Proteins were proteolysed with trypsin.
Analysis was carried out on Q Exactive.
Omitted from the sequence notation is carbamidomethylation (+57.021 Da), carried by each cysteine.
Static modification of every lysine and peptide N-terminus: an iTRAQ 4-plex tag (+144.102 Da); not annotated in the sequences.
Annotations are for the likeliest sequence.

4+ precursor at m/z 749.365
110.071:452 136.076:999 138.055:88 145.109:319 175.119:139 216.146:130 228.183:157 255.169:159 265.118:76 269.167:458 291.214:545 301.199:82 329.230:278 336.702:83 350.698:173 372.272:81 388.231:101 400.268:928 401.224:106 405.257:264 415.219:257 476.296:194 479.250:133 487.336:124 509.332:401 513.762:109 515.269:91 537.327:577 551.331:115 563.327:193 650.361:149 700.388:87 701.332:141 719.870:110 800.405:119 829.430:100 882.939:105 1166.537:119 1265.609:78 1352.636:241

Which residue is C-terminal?
K, that is, lysine.

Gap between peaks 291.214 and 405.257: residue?
Observed 114.043, residue mass 114.043, matched to asparagine (N).

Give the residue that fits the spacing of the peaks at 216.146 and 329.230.
It works out to 113.084, which fits leucine or isoleucine (L/I) (residue mass 113.084).

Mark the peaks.
291.214 y1 +K, 405.257 y2 +N, 476.296 y3 +A, 563.327 y4 +S, 650.361 y5 +S, 1166.537 y10, 719.870 y11++ +K, 882.939 y13++ +YY, 216.146 b1 +A, 329.230 b2 +I, 400.268 b3 +A, 537.327 b4 +H, 269.167 b4++, 700.388 b5 +Y, 350.698 b5++, 829.430 b6 +E, 415.219 b6++, 479.250 b7++ +Q, 388.231 y2-NH3, 513.762 b8-H2O++, 372.272 a3, 509.332 a4, 110.071 immonium H, 136.076 immonium Y, 145.109 whole tag

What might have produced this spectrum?
AIAHYEQSADYYKGEESNSSANK
Chance of being right: 0.99
Close rivals: none found

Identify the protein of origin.
Alpha-soluble NSF attachment protein (Napa, Q9DB05), residues 141 to 163; number of other genes with the same peptide: 1.